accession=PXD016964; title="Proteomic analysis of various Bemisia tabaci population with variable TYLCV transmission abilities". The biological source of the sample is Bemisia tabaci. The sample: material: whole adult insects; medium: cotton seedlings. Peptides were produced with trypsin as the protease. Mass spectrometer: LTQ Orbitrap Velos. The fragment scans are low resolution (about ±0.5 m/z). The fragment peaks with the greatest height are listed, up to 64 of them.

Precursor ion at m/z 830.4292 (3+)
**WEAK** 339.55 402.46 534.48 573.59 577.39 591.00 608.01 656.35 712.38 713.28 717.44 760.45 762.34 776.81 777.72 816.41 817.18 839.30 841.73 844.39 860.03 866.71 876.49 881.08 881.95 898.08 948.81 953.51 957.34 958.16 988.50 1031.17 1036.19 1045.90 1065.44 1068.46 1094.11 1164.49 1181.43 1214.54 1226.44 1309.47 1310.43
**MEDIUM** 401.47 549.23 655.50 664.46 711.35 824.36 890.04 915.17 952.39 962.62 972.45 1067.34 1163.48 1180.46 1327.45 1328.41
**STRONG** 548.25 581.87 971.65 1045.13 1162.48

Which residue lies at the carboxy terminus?
Arginine (R).

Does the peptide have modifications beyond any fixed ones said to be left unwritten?
None.

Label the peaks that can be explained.
548.25 is y4+; 549.23 is y4+ isotope; 581.87 is y9++ or b11-H2O++; 591.00 is b11++; 655.50 is y10++ or b12-H2O++; 664.46 is b12++; 711.35 is y5+; 712.38 is y5+ isotope; 824.36 is y6+; 839.30 is b8+; 890.04 is b16++; 952.39 is y7+ or b9+; 962.62 is b17-H2O++; 971.65 is b17++; 988.50 is y16-H2O++; 1045.13 is b18++; 1065.44 is y8+; 1067.34 is b10+; 1068.46 is b10+ isotope; 1162.48 is y9+; 1163.48 is y9+ isotope; 1180.46 is b11+; 1181.43 is b11+ isotope; 1327.45 is b12+; 1328.41 is b12+ isotope

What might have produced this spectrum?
{"SVTHADDLLDIFPLQLYFPER": "near certain, 99%"}

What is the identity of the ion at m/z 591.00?
The ion at m/z 591.00 is b11++, corresponding to the first 11 residues (SVTHADDLLDI), charge 2+.